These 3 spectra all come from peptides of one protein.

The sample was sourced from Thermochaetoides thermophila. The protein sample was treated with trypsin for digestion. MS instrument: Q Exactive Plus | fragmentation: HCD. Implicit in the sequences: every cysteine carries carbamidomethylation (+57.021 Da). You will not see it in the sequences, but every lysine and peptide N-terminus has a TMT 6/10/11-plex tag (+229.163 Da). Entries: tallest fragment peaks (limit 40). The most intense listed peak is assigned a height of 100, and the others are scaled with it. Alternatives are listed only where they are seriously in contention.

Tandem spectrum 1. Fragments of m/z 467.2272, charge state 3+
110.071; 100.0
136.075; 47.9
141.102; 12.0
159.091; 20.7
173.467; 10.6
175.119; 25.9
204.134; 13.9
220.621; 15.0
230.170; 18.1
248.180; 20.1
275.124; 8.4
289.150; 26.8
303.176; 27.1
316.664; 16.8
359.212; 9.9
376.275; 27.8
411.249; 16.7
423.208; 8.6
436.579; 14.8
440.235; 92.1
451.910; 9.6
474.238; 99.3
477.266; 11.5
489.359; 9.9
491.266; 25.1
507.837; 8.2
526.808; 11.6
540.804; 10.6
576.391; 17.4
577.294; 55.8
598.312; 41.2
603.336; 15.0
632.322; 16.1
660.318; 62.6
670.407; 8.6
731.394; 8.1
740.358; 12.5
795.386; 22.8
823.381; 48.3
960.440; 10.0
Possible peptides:
#1 EDWYHHQR | 0.99
Peak assignments:
110.071; 100.0 immonium H
136.075; 47.9 immonium Y
141.102; 12.0 ?
159.091; 20.7 immonium W
173.467; 10.6 ?
175.119; 25.9 y1
204.134; 13.9 ?
220.621; 15.0 y3++
230.170; 18.1 tag ion
248.180; 20.1 ?
275.124; 8.4 int(HH)
289.150; 26.8 y4++
303.176; 27.1 y2
316.664; 16.8 ?
359.212; 9.9 b1
376.275; 27.8 ?
411.249; 16.7 ?
423.208; 8.6 y3-NH3
436.579; 14.8 ?
440.235; 92.1 y3
451.910; 9.6 ?
474.238; 99.3 b2
477.266; 11.5 ?
489.359; 9.9 ?
491.266; 25.1 ?
507.837; 8.2 ?
526.808; 11.6 ?
540.804; 10.6 ?
576.391; 17.4 ?
577.294; 55.8 y4
598.312; 41.2 ?
603.336; 15.0 ?
632.322; 16.1 a3
660.318; 62.6 b3
670.407; 8.6 ?
731.394; 8.1 ?
740.358; 12.5 y5
795.386; 22.8 a4
823.381; 48.3 b4
960.440; 10.0 b5

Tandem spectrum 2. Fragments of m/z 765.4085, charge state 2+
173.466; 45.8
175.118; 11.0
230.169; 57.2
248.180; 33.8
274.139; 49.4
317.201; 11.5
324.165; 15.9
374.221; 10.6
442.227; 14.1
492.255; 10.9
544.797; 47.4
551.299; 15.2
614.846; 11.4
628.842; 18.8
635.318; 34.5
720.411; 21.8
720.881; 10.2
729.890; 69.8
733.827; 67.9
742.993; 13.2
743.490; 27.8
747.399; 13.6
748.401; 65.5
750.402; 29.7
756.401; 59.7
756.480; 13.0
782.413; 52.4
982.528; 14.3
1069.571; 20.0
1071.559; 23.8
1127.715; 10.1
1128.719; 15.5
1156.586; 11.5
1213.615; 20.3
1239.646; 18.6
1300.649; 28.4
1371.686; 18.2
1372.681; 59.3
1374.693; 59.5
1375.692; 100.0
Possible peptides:
#1 SGSSSIPSRPAPSA | 0.99
Peak assignments:
173.466; 45.8 ?
175.118; 11.0 ?
230.169; 57.2 tag ion
248.180; 33.8 ?
274.139; 49.4 y3
317.201; 11.5 b1
324.165; 15.9 ?
374.221; 10.6 b2
442.227; 14.1 y5
492.255; 10.9 ?
544.797; 47.4 b9++
551.299; 15.2 ?
614.846; 11.4 ?
628.842; 18.8 b11++
635.318; 34.5 b5
720.411; 21.8 a6
720.881; 10.2 b13++
729.890; 69.8 ?
733.827; 67.9 ?
742.993; 13.2 ?
743.490; 27.8 ?
747.399; 13.6 ?
748.401; 65.5 b6
750.402; 29.7 ?
756.401; 59.7 prec-H2O++
756.480; 13.0 ?
782.413; 52.4 y8
982.528; 14.3 y10
1069.571; 20.0 ?
1071.559; 23.8 b9-NH3
1127.715; 10.1 ?
1128.719; 15.5 ?
1156.586; 11.5 y12
1213.615; 20.3 y13
1239.646; 18.6 b11-NH3
1300.649; 28.4 ?
1371.686; 18.2 ?
1372.681; 59.3 ?
1374.693; 59.5 ?
1375.692; 100.0 ?

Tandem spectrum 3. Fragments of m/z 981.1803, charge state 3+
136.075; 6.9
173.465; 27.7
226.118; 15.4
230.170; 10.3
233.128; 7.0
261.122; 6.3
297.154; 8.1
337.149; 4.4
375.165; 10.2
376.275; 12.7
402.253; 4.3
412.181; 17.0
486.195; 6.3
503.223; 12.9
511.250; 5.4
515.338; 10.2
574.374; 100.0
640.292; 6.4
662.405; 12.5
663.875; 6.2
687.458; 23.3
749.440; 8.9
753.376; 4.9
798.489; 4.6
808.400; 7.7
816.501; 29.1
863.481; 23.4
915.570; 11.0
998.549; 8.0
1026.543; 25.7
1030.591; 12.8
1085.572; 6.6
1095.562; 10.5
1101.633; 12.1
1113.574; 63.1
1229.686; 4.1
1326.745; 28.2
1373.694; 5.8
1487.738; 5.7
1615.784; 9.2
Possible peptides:
#1 ATIFSNYSPYNQPQADVELPTK | 0.99
Peak assignments:
136.075; 6.9 immonium Y
173.465; 27.7 ?
226.118; 15.4 int(QP)
230.170; 10.3 tag ion
233.128; 7.0 int(PY-CO)
261.122; 6.3 int(PY)
297.154; 8.1 int(PQA)
337.149; 4.4 ?
375.165; 10.2 int(PYN)
376.275; 12.7 y1
402.253; 4.3 b2
412.181; 17.0 int(PQAD)
486.195; 6.3 ?
503.223; 12.9 int(PYNQ)
511.250; 5.4 int(PQADV)
515.338; 10.2 b3
574.374; 100.0 y3
640.292; 6.4 int(PQADVE)
662.405; 12.5 b4
663.875; 6.2 y10++
687.458; 23.3 y4
749.440; 8.9 b5
753.376; 4.9 ?
798.489; 4.6 y5-H2O
808.400; 7.7 ?
816.501; 29.1 y5
863.481; 23.4 b6
915.570; 11.0 y6
998.549; 8.0 a7
1026.543; 25.7 b7
1030.591; 12.8 y7
1085.572; 6.6 ?
1095.562; 10.5 b8-H2O
1101.633; 12.1 y8
1113.574; 63.1 b8
1229.686; 4.1 y9
1326.745; 28.2 y10
1373.694; 5.8 b10
1487.738; 5.7 b11
1615.784; 9.2 b12

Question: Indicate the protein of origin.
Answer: UDP-galactopyranose mutase-like protein (CTHT_0002740, G0RZF1, Chaetomium thermophilum).

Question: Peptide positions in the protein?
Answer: EDWYHHQR (82-89), ATIFSNYSPYNQPQADVELPTK (326-347), SGSSSIPSRPAPSA (502-515).

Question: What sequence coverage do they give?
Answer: The sequence coverage is 44 of 515 residues, equal to 9%.